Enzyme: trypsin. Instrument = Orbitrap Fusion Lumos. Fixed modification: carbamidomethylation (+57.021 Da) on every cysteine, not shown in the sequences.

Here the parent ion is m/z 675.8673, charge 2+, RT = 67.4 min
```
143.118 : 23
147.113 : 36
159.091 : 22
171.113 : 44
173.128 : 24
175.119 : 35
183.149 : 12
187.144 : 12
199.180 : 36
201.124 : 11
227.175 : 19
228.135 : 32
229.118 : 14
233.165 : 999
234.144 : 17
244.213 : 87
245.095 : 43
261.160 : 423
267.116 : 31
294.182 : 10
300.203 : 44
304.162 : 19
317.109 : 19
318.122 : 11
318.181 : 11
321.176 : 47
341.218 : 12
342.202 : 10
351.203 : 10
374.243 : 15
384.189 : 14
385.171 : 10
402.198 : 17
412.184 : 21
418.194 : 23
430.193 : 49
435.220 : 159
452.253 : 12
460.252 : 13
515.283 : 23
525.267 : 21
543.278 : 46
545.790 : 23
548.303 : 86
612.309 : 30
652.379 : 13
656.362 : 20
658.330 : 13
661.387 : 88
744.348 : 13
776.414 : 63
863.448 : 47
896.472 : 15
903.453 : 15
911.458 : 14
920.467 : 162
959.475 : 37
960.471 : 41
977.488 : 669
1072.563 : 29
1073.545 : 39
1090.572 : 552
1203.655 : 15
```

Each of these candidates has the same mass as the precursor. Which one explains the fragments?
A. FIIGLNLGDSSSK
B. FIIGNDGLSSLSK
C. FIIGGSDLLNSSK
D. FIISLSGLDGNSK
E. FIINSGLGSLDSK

C

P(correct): 0.99
What each peak is: internal IG-CO 143.118; y1 147.113; internal IG 171.113; internal II-CO 199.180; internal DL-CO 201.124; internal II 227.175; internal LN 228.135; internal DL 229.118; a2 233.165; y2 234.144; b2 261.160; internal GGSD 317.109; y3 321.176; internal LLN 341.218; internal DLL 342.202; b3 374.243; internal LNSS 402.198; y4-NH3 418.194; y4 435.220; y11 2+ 545.790; y5 548.303; y6 661.387; y7 776.414; y8 863.448; y9 920.467; y10-H2O 959.475; y10-NH3 960.471; y10 977.488; y11-H2O 1072.563; y11-NH3 1073.545; y11 1090.572; y12 1203.655